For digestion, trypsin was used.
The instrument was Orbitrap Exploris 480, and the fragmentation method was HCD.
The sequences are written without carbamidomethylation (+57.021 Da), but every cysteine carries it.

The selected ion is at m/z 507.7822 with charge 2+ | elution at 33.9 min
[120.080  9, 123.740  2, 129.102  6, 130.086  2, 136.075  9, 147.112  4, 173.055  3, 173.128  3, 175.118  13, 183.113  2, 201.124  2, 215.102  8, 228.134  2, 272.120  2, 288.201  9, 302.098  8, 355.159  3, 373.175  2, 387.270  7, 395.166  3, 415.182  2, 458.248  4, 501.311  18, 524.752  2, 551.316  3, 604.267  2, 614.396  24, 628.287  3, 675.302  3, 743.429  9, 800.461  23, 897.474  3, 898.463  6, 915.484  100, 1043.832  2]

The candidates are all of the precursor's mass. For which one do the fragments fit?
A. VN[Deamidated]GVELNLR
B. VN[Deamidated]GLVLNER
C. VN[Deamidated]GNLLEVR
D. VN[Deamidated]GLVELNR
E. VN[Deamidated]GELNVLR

Chosen: E (VN[Deamidated]GELNVLR). Matches among the b and y ions: 8 for A, 7 for B, 7 for C, 7 for D and 12 for E.

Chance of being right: 99%
Interpreted peaks:
- 175.12: y1
- 288.20: y2
- 387.27: y3
- 501.31: y4
- 614.40: y5
- 743.43: y6
- 800.46: y7
- 915.48: y8
- 458.25: y8(2+)
- 215.10: b2
- 272.12: b3
- 628.29: b6
- 897.47: y8-H2O
- 898.46: y8-NH3
- 173.06: N[Deamidated]G internal
- 228.13: LN internal
- 302.10: N[Deamidated]GE internal
- 415.18: N[Deamidated]GEL internal